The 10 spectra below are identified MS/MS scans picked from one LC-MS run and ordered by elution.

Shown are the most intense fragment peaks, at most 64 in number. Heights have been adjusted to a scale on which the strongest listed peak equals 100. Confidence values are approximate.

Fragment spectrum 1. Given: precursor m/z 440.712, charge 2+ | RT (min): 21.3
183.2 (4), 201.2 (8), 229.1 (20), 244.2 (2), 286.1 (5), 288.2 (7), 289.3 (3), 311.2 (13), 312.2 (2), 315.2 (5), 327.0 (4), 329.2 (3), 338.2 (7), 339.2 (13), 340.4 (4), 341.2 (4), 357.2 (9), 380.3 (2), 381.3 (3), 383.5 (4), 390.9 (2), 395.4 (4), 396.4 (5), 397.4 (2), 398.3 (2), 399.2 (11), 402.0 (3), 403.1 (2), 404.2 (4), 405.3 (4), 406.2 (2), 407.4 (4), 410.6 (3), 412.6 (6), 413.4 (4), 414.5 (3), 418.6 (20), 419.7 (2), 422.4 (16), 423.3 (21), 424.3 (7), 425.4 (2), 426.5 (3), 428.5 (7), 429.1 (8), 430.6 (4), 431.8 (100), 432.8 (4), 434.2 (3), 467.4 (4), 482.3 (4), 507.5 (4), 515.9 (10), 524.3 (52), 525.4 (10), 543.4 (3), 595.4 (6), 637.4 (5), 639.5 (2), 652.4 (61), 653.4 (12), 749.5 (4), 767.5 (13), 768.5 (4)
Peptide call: IDGAGEYR
Chance of being right: 99%
Elemental formula: C37H57N11O14; Protein's organism: Butyrivibrio fibrisolvens
Ion assignments:
183.2 4 unknown
201.2 8 a2
229.1 20 b2
244.2 2 unknown
286.1 5 b3
288.2 7 unknown
289.3 3 unknown
311.2 13 unknown
312.2 2 unknown
315.2 5 unknown
327.0 4 unknown
329.2 3 unknown
338.2 7 y2
339.2 13 b4-H2O
340.4 4 unknown
341.2 4 unknown
357.2 9 b4
380.3 2 unknown
381.3 3 unknown
383.5 4 unknown
390.9 2 unknown
395.4 4 unknown
396.4 5 b5-H2O
397.4 2 unknown
398.3 2 unknown
399.2 11 unknown
402.0 3 unknown
403.1 2 unknown
404.2 4 unknown
405.3 4 unknown
406.2 2 unknown
407.4 4 unknown
410.6 3 unknown
412.6 6 unknown
413.4 4 unknown
414.5 3 unknown
418.6 20 unknown
419.7 2 unknown
422.4 16 unknown
423.3 21 unknown
424.3 7 unknown
425.4 2 unknown
426.5 3 unknown
428.5 7 unknown
429.1 8 unknown
430.6 4 unknown
431.8 100 prec-H2O++
432.8 4 unknown
434.2 3 unknown
467.4 4 y3
482.3 4 unknown
507.5 4 unknown
515.9 10 unknown
524.3 52 y4
525.4 10 y4 isotope
543.4 3 b6
595.4 6 y5
637.4 5 unknown
639.5 2 unknown
652.4 61 y6
653.4 12 y6 isotope
749.5 4 y7-H2O
767.5 13 y7
768.5 4 y7 isotope

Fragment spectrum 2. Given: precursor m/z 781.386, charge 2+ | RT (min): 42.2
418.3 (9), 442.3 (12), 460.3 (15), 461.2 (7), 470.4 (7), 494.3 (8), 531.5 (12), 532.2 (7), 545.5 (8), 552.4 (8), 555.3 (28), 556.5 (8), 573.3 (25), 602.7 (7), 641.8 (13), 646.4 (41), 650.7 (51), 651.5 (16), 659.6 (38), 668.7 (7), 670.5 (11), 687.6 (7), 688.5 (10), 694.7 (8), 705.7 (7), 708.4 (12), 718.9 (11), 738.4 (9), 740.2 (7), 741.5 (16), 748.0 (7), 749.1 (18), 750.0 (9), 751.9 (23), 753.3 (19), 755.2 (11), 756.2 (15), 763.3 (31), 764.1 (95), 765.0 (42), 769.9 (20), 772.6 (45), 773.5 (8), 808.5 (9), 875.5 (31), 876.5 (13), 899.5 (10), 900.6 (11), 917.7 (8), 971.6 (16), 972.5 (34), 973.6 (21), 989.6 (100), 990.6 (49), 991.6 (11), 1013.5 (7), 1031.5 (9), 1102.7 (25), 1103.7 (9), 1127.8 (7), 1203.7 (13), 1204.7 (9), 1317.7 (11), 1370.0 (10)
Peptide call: MINTLNTQDLNER
Chance of being right: 99%
Elemental formula: C63H108N20O24S; Protein's organism: Butyrivibrio fibrisolvens
Ion assignments:
418.3 9 y3
442.3 12 b4-H2O
460.3 15 b4
461.2 7 unknown
470.4 7 unknown
494.3 8 unknown
531.5 12 y4
532.2 7 unknown
545.5 8 a5
552.4 8 unknown
555.3 28 b5-H2O
556.5 8 b5-H2O isotope
573.3 25 b5
602.7 7 unknown
641.8 13 unknown
646.4 41 y5
650.7 51 unknown
651.5 16 unknown
659.6 38 y11++
668.7 7 unknown
670.5 11 unknown
687.6 7 b6
688.5 10 unknown
694.7 8 unknown
705.7 7 unknown
708.4 12 unknown
718.9 11 unknown
738.4 9 unknown
740.2 7 unknown
741.5 16 unknown
748.0 7 unknown
749.1 18 unknown
750.0 9 unknown
751.9 23 unknown
753.3 19 unknown
755.2 11 unknown
756.2 15 unknown
763.3 31 unknown
764.1 95 unknown
765.0 42 unknown
769.9 20 unknown
772.6 45 prec-H2O++
773.5 8 unknown
808.5 9 unknown
875.5 31 y7
876.5 13 y7 isotope
899.5 10 b8-NH3
900.6 11 unknown
917.7 8 unknown
971.6 16 unknown
972.5 34 y8-NH3
973.6 21 y8-NH3 isotope
989.6 100 y8
990.6 49 y8 isotope
991.6 11 unknown
1013.5 7 b9-H2O
1031.5 9 b9
1102.7 25 y9
1103.7 9 y9 isotope
1127.8 7 b10-NH3
1203.7 13 y10
1204.7 9 y10 isotope
1317.7 11 y11
1370.0 10 unknown

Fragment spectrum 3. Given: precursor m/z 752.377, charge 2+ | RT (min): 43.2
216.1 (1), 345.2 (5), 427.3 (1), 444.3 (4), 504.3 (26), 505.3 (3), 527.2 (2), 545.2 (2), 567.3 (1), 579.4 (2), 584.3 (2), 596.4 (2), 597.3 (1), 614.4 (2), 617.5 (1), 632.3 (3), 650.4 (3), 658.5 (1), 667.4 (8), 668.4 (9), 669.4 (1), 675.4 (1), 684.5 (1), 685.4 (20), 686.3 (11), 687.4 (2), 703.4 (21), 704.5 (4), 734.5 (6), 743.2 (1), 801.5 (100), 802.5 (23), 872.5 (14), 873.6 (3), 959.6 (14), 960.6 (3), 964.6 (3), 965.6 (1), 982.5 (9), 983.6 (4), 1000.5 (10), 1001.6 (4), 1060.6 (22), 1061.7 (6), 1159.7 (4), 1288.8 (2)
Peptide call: TNEVTSAPSLPMTR
Chance of being right: 99%
Elemental formula: C62H106N18O23S; Protein's organism: Butyrivibrio fibrisolvens
Ion assignments:
216.1 1 unknown
345.2 5 b3
427.3 1 b4-NH3
444.3 4 b4
504.3 26 y4
505.3 3 y4 isotope
527.2 2 unknown
545.2 2 b5
567.3 1 unknown
579.4 2 unknown
584.3 2 unknown
596.4 2 unknown
597.3 1 unknown
614.4 2 b6-H2O
617.5 1 y5
632.3 3 b6
650.4 3 unknown
658.5 1 unknown
667.4 8 unknown
668.4 9 unknown
669.4 1 unknown
675.4 1 unknown
684.5 1 unknown
685.4 20 b7-H2O
686.3 11 unknown
687.4 2 unknown
703.4 21 b7
704.5 4 unknown
734.5 6 unknown
743.2 1 unknown
801.5 100 y7
802.5 23 y7 isotope
872.5 14 y8
873.6 3 y8 isotope
959.6 14 y9
960.6 3 y9 isotope
964.6 3 unknown
965.6 1 unknown
982.5 9 b10-H2O
983.6 4 unknown
1000.5 10 b10
1001.6 4 b10 isotope
1060.6 22 y10
1061.7 6 y10 isotope
1159.7 4 y11
1288.8 2 unknown

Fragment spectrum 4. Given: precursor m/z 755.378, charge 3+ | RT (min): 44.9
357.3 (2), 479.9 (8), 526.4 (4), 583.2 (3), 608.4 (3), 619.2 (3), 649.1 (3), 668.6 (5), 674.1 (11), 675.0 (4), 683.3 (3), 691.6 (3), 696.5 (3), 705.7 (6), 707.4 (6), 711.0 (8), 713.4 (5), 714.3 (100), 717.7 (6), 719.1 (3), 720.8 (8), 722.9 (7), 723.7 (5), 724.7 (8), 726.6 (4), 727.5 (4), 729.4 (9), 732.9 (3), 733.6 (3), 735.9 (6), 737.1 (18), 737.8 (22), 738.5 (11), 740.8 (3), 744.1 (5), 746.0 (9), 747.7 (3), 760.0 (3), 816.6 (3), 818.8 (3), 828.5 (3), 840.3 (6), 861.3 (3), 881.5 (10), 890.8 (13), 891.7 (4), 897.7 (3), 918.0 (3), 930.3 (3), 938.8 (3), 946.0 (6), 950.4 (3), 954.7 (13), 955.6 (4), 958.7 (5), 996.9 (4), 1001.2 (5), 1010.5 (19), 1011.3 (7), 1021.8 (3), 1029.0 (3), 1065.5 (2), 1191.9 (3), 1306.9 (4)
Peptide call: SGVLKTDDVLYDPNKDEEVK
Chance of being right: 99%
Elemental formula: C98H158N24O37; Protein's organism: Butyrivibrio fibrisolvens
Ion assignments:
357.3 2 unknown
479.9 8 y8++
526.4 4 unknown
583.2 3 unknown
608.4 3 unknown
619.2 3 y5
649.1 3 unknown
668.6 5 unknown
674.1 11 b18+++
675.0 4 unknown
683.3 3 unknown
691.6 3 unknown
696.5 3 unknown
705.7 6 unknown
707.4 6 unknown
711.0 8 unknown
713.4 5 unknown
714.3 100 unknown
717.7 6 unknown
719.1 3 unknown
720.8 8 unknown
722.9 7 unknown
723.7 5 unknown
724.7 8 unknown
726.6 4 unknown
727.5 4 unknown
729.4 9 y6-H2O
732.9 3 unknown
733.6 3 unknown
735.9 6 unknown
737.1 18 unknown
737.8 22 unknown
738.5 11 unknown
740.8 3 unknown
744.1 5 unknown
746.0 9 unknown
747.7 3 unknown
760.0 3 unknown
816.6 3 b8
818.8 3 unknown
828.5 3 unknown
840.3 6 unknown
861.3 3 y7
881.5 10 unknown
890.8 13 y15++
891.7 4 unknown
897.7 3 unknown
918.0 3 unknown
930.3 3 unknown
938.8 3 unknown
946.0 6 unknown
950.4 3 unknown
954.7 13 y16++
955.6 4 unknown
958.7 5 unknown
996.9 4 unknown
1001.2 5 unknown
1010.5 19 unknown
1011.3 7 unknown
1021.8 3 unknown
1029.0 3 unknown
1065.5 2 unknown
1191.9 3 unknown
1306.9 4 unknown

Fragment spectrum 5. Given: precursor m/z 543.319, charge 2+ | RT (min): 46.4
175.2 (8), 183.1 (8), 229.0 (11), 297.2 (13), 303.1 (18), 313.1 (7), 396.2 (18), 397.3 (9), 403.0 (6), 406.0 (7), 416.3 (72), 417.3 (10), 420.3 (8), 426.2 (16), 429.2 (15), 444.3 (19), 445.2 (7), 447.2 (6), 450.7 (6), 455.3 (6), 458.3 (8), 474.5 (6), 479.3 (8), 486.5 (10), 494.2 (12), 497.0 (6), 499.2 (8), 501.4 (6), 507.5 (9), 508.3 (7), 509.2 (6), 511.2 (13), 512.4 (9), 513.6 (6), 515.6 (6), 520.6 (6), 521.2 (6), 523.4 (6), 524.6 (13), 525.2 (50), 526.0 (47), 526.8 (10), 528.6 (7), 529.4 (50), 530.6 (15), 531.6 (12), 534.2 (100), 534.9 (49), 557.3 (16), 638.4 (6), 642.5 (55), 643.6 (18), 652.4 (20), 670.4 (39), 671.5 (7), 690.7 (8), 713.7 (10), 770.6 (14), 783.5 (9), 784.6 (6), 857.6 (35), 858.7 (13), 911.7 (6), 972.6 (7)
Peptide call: LDSGALIIQR
Chance of being right: 99%
Elemental formula: C47H84N14O15; Protein's organism: Butyrivibrio fibrisolvens
Ion assignments:
175.2 8 y1
183.1 8 unknown
229.0 11 b2
297.2 13 unknown
303.1 18 y2
313.1 7 unknown
396.2 18 unknown
397.3 9 unknown
403.0 6 unknown
406.0 7 unknown
416.3 72 y3
417.3 10 y3 isotope
420.3 8 y8-H2O++
426.2 16 b5-H2O
429.2 15 y8++
444.3 19 b5
445.2 7 b5 isotope
447.2 6 unknown
450.7 6 unknown
455.3 6 unknown
458.3 8 unknown
474.5 6 unknown
479.3 8 unknown
486.5 10 unknown
494.2 12 unknown
497.0 6 unknown
499.2 8 unknown
501.4 6 unknown
507.5 9 unknown
508.3 7 unknown
509.2 6 unknown
511.2 13 unknown
512.4 9 unknown
513.6 6 unknown
515.6 6 unknown
520.6 6 unknown
521.2 6 unknown
523.4 6 unknown
524.6 13 unknown
525.2 50 unknown
526.0 47 unknown
526.8 10 unknown
528.6 7 unknown
529.4 50 y4
530.6 15 unknown
531.6 12 unknown
534.2 100 prec-H2O++
534.9 49 unknown
557.3 16 b6
638.4 6 unknown
642.5 55 y5
643.6 18 y5 isotope
652.4 20 b7-H2O
670.4 39 b7
671.5 7 b7 isotope
690.7 8 unknown
713.7 10 y6
770.6 14 y7
783.5 9 b8
784.6 6 b8 isotope
857.6 35 y8
858.7 13 y8 isotope
911.7 6 b9
972.6 7 y9

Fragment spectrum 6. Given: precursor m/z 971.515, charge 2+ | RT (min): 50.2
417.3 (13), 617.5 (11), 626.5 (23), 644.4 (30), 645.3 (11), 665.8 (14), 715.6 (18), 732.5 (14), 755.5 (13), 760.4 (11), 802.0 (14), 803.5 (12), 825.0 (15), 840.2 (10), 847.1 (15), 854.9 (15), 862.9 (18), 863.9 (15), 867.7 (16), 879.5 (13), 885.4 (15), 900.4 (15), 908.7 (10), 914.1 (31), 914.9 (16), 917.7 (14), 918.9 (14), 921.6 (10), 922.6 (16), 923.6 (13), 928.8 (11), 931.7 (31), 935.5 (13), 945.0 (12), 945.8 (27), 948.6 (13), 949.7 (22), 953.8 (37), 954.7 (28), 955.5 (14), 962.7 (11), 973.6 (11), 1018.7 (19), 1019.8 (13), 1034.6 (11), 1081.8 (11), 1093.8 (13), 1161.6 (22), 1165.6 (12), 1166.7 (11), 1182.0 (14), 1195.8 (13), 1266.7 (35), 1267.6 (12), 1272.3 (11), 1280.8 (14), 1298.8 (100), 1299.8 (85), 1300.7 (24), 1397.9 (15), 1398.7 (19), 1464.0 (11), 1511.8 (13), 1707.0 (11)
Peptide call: DTSLKVPHGEYGIIVDAK
Chance of being right: 99%
Elemental formula: C87H140N22O28; Protein's organism: Butyrivibrio fibrisolvens
Ion assignments:
417.3 13 b4
617.5 11 unknown
626.5 23 b6-H2O
644.4 30 b6
645.3 11 b6 isotope
665.8 14 unknown
715.6 18 y7
732.5 14 unknown
755.5 13 unknown
760.4 11 unknown
802.0 14 unknown
803.5 12 unknown
825.0 15 unknown
840.2 10 unknown
847.1 15 unknown
854.9 15 unknown
862.9 18 unknown
863.9 15 unknown
867.7 16 unknown
879.5 13 unknown
885.4 15 unknown
900.4 15 unknown
908.7 10 unknown
914.1 31 y17++
914.9 16 unknown
917.7 14 unknown
918.9 14 unknown
921.6 10 unknown
922.6 16 unknown
923.6 13 unknown
928.8 11 unknown
931.7 31 unknown
935.5 13 b9
945.0 12 unknown
945.8 27 unknown
948.6 13 unknown
949.7 22 unknown
953.8 37 unknown
954.7 28 unknown
955.5 14 unknown
962.7 11 prec-H2O++
973.6 11 unknown
1018.7 19 unknown
1019.8 13 unknown
1034.6 11 unknown
1081.8 11 unknown
1093.8 13 unknown
1161.6 22 unknown
1165.6 12 unknown
1166.7 11 unknown
1182.0 14 unknown
1195.8 13 unknown
1266.7 35 b12-H2O
1267.6 12 b12-H2O isotope
1272.3 11 unknown
1280.8 14 y12-H2O
1298.8 100 y12
1299.8 85 y12 isotope
1300.7 24 unknown
1397.9 15 y13
1398.7 19 unknown
1464.0 11 unknown
1511.8 13 unknown
1707.0 11 b16-H2O

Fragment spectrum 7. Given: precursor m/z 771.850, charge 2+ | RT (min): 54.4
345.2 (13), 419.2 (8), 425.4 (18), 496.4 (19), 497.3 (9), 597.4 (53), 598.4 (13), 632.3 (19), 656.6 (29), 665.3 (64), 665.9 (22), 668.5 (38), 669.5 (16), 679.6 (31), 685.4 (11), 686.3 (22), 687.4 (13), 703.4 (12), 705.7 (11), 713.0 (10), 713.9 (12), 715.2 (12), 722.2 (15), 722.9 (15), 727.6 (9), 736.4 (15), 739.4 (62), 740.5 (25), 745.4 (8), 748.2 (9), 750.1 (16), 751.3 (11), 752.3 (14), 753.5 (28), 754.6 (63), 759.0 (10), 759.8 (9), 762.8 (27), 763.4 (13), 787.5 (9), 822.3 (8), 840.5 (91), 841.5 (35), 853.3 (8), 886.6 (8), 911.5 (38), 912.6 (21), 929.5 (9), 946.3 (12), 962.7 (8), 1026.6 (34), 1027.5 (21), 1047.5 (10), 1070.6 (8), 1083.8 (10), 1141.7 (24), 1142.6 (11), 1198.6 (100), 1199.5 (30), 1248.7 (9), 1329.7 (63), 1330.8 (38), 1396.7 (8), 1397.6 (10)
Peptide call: VNMGDDATAATAFMK
Chance of being right: 99%
Elemental formula: C64H103N17O23S2; Protein's organism: Butyrivibrio fibrisolvens
Ion assignments:
345.2 13 b3
419.2 8 unknown
425.4 18 y3
496.4 19 y4
497.3 9 unknown
597.4 53 y5
598.4 13 y5 isotope
632.3 19 b6
656.6 29 unknown
665.3 64 y13++
665.9 22 unknown
668.5 38 y6
669.5 16 y6 isotope
679.6 31 unknown
685.4 11 b7-H2O
686.3 22 b7-NH3
687.4 13 b7-NH3 isotope
703.4 12 b7
705.7 11 unknown
713.0 10 unknown
713.9 12 unknown
715.2 12 unknown
722.2 15 unknown
722.9 15 unknown
727.6 9 unknown
736.4 15 unknown
739.4 62 y7
740.5 25 y7 isotope
745.4 8 unknown
748.2 9 unknown
750.1 16 unknown
751.3 11 unknown
752.3 14 unknown
753.5 28 unknown
754.6 63 unknown
759.0 10 unknown
759.8 9 unknown
762.8 27 prec-H2O++
763.4 13 unknown
787.5 9 b8-NH3
822.3 8 unknown
840.5 91 y8
841.5 35 y8 isotope
853.3 8 unknown
886.6 8 unknown
911.5 38 y9
912.6 21 y9 isotope
929.5 9 b10-NH3
946.3 12 unknown
962.7 8 unknown
1026.6 34 y10
1027.5 21 y10 isotope
1047.5 10 b11
1070.6 8 unknown
1083.8 10 unknown
1141.7 24 y11
1142.6 11 y11 isotope
1198.6 100 y12
1199.5 30 y12 isotope
1248.7 9 unknown
1329.7 63 y13
1330.8 38 y13 isotope
1396.7 8 b14
1397.6 10 unknown

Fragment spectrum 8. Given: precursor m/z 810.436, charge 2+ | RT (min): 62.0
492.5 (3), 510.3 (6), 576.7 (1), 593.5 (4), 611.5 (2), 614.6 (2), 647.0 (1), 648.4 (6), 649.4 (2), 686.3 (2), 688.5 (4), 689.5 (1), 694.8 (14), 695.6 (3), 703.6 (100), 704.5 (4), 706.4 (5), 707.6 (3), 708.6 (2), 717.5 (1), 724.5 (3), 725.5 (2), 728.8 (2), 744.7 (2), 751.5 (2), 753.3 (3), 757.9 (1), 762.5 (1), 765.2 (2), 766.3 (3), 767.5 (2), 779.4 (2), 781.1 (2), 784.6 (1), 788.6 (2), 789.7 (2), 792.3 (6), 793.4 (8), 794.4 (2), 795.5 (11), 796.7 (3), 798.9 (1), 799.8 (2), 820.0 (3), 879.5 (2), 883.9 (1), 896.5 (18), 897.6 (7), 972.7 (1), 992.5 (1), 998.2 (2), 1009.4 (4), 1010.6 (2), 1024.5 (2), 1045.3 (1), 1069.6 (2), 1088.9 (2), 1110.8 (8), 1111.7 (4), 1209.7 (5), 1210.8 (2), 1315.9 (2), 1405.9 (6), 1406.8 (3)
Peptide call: TIPVVTITFDNNSAK
Chance of being right: 99%
Elemental formula: C72H118N18O24; Protein's organism: Butyrivibrio fibrisolvens
Ion assignments:
492.5 3 b5-H2O
510.3 6 b5
576.7 1 unknown
593.5 4 b6-H2O
611.5 2 unknown
614.6 2 unknown
647.0 1 unknown
648.4 6 y6
649.4 2 y6 isotope
686.3 2 unknown
688.5 4 unknown
689.5 1 unknown
694.8 14 y13-H2O++
695.6 3 unknown
703.6 100 y13++
704.5 4 unknown
706.4 5 b7-H2O
707.6 3 b7-H2O isotope
708.6 2 unknown
717.5 1 unknown
724.5 3 b7
725.5 2 unknown
728.8 2 unknown
744.7 2 unknown
751.5 2 unknown
753.3 3 unknown
757.9 1 unknown
762.5 1 unknown
765.2 2 unknown
766.3 3 unknown
767.5 2 unknown
779.4 2 unknown
781.1 2 unknown
784.6 1 unknown
788.6 2 unknown
789.7 2 unknown
792.3 6 unknown
793.4 8 unknown
794.4 2 unknown
795.5 11 y7
796.7 3 y7 isotope
798.9 1 unknown
799.8 2 unknown
820.0 3 unknown
879.5 2 y8-NH3
883.9 1 unknown
896.5 18 y8
897.6 7 y8 isotope
972.7 1 unknown
992.5 1 unknown
998.2 2 unknown
1009.4 4 unknown
1010.6 2 unknown
1024.5 2 unknown
1045.3 1 unknown
1069.6 2 unknown
1088.9 2 unknown
1110.8 8 y10
1111.7 4 y10 isotope
1209.7 5 y11
1210.8 2 y11 isotope
1315.9 2 unknown
1405.9 6 y13
1406.8 3 y13 isotope

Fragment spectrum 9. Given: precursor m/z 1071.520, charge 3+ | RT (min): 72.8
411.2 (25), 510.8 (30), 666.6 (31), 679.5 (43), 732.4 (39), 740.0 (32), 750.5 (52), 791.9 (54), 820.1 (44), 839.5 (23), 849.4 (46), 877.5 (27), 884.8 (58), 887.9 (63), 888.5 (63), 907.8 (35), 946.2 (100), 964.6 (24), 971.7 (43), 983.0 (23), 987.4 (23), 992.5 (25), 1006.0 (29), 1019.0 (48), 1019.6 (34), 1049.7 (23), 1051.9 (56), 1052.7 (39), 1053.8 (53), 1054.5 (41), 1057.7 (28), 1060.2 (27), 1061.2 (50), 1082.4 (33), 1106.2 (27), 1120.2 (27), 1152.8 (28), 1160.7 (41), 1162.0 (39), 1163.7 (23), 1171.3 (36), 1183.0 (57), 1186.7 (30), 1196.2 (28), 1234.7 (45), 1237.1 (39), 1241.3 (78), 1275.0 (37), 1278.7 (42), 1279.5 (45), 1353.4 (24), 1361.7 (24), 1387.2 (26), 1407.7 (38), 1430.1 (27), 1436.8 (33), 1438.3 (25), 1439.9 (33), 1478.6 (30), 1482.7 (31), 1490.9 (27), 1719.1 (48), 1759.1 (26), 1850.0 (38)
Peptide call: DLTLTINTSNSYDPSINEANAEVSTASGLSK
Chance of being right: 90%
Elemental formula: C134H218N36O55; Protein's organism: Butyrivibrio fibrisolvens
Ion assignments:
411.2 25 unknown
510.8 30 unknown
666.6 31 unknown
679.5 43 unknown
732.4 39 unknown
740.0 32 unknown
750.5 52 y8
791.9 54 unknown
820.1 44 unknown
839.5 23 y17++
849.4 46 y9
877.5 27 unknown
884.8 58 unknown
887.9 63 y18++
888.5 63 unknown
907.8 35 unknown
946.2 100 unknown
964.6 24 unknown
971.7 43 unknown
983.0 23 unknown
987.4 23 unknown
992.5 25 unknown
1006.0 29 unknown
1019.0 48 unknown
1019.6 34 unknown
1049.7 23 y11
1051.9 56 unknown
1052.7 39 unknown
1053.8 53 unknown
1054.5 41 unknown
1057.7 28 unknown
1060.2 27 unknown
1061.2 50 unknown
1082.4 33 b20++
1106.2 27 unknown
1120.2 27 unknown
1152.8 28 unknown
1160.7 41 b11
1162.0 39 unknown
1163.7 23 y12
1171.3 36 y23++
1183.0 57 b22++
1186.7 30 unknown
1196.2 28 unknown
1234.7 45 y13
1237.1 39 unknown
1241.3 78 unknown
1275.0 37 unknown
1278.7 42 y25++
1279.5 45 unknown
1353.4 24 unknown
1361.7 24 b26++
1387.2 26 unknown
1407.7 38 unknown
1430.1 27 unknown
1436.8 33 unknown
1438.3 25 unknown
1439.9 33 unknown
1478.6 30 unknown
1482.7 31 unknown
1490.9 27 unknown
1719.1 48 unknown
1759.1 26 unknown
1850.0 38 b17

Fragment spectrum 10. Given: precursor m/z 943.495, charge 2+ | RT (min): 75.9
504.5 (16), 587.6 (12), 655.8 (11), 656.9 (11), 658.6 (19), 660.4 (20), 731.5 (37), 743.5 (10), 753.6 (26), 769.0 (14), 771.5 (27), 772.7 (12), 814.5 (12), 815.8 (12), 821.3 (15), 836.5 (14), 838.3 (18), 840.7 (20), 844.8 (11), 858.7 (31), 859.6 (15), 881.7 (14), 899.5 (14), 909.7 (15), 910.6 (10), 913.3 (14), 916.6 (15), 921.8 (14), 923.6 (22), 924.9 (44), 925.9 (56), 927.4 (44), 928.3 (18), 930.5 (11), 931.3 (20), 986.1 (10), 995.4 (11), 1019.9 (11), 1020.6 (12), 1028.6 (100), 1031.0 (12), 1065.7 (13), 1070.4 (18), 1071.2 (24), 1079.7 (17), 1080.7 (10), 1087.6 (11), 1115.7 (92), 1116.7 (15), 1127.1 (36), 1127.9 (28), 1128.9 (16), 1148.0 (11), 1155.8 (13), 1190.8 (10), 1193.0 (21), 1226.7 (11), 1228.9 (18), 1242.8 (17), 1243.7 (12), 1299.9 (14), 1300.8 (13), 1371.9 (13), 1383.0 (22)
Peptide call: DVSTLAALSSPIAGVDDVR
Chance of being right: 99%
Elemental formula: C80H136N22O30; Protein's organism: Butyrivibrio fibrisolvens
Ion assignments:
504.5 16 y4
587.6 12 unknown
655.8 11 unknown
656.9 11 unknown
658.6 19 b7
660.4 20 y6
731.5 37 y7
743.5 10 a8
753.6 26 b8-H2O
769.0 14 unknown
771.5 27 b8
772.7 12 b8 isotope
814.5 12 unknown
815.8 12 unknown
821.3 15 unknown
836.5 14 y17++
838.3 18 unknown
840.7 20 unknown
844.8 11 unknown
858.7 31 b9
859.6 15 b9 isotope
881.7 14 unknown
899.5 14 unknown
909.7 15 unknown
910.6 10 unknown
913.3 14 unknown
916.6 15 unknown
921.8 14 unknown
923.6 22 y9-H2O
924.9 44 unknown
925.9 56 unknown
927.4 44 unknown
928.3 18 unknown
930.5 11 unknown
931.3 20 unknown
986.1 10 unknown
995.4 11 unknown
1019.9 11 unknown
1020.6 12 unknown
1028.6 100 y10
1031.0 12 unknown
1065.7 13 unknown
1070.4 18 unknown
1071.2 24 unknown
1079.7 17 unknown
1080.7 10 unknown
1087.6 11 unknown
1115.7 92 y11
1116.7 15 y11 isotope
1127.1 36 unknown
1127.9 28 unknown
1128.9 16 unknown
1148.0 11 unknown
1155.8 13 b12
1190.8 10 unknown
1193.0 21 unknown
1226.7 11 b13
1228.9 18 unknown
1242.8 17 unknown
1243.7 12 unknown
1299.9 14 y13
1300.8 13 y13 isotope
1371.9 13 unknown
1383.0 22 b15

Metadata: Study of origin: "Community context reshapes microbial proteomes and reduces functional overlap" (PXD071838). Proteins were cut into peptides with trypsin. Fragmentation used: CID. Fragments were measured at unit resolution, so match them within 0.5 m/z.